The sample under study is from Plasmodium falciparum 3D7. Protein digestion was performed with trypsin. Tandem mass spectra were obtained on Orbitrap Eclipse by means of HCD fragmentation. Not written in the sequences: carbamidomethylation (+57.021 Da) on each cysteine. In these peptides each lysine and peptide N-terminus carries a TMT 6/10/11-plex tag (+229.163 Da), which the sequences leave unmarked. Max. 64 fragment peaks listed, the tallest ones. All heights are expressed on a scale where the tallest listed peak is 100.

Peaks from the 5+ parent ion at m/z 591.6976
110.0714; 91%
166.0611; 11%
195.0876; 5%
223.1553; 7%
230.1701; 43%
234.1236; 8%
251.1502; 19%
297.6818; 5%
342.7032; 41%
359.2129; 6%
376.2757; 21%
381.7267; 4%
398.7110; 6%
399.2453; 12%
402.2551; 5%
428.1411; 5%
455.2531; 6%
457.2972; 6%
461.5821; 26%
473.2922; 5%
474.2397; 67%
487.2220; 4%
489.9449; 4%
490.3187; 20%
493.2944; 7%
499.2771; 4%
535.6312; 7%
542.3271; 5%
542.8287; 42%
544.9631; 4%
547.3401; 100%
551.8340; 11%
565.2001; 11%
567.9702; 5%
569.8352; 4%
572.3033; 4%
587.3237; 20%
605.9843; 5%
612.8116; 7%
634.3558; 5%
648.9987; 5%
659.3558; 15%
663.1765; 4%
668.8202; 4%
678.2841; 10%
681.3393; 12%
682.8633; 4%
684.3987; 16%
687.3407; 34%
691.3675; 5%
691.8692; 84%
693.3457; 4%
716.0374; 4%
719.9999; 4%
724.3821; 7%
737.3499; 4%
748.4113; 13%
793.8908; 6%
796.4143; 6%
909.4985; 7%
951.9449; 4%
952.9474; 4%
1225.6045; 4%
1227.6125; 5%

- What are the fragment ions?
  y1 +K 376.2757, y2 +N 490.3187, y3 +G 547.3401, y4 +H 684.3987, y4²⁺ 342.7032, y5²⁺ +I 399.2453, y10³⁺ 487.2220, b1 +E 359.2129, b2 +D 474.2397, b3 +I 587.3237, b4 +H 724.3821, b6²⁺ +GK 569.8352, b7²⁺ +E 634.3558, b8²⁺ +D 691.8692, b8³⁺ 461.5821, b9²⁺ +I 748.4113, b9³⁺ 499.2771, b10³⁺ +H 544.9631, b14³⁺ 719.9999, y2-NH3 473.2922, y9-H3PO4²⁺ 612.8116, y10-H3PO4²⁺ 681.3393, b8-H2O²⁺ 682.8633, int(HG) 195.0876, int(IH-CO) 223.1553, int(IH) 251.1502, int(GKED) 659.3558, immonium H 110.0714, cleaved tag 230.1701

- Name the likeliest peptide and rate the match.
  EDIHGKEDIHS(ph)NEDIHGNK
Probability correct: 0.99
Also possible: none

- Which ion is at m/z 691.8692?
  The identity of the m/z 691.8692 peak is b8²⁺: the first 8 residues (EDIHGKED), charge 2+.

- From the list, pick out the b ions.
  b1, b2, b3, b4, b6, b7, b8, b9, b10 and b14.

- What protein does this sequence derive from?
  Vacuolar protein sorting-associated protein 51, putative (PF3D7_0103100, Q8I2A9), residues 851 to 869.

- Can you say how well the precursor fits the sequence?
  Calc. m/z 591.6981, error -0.8 ppm.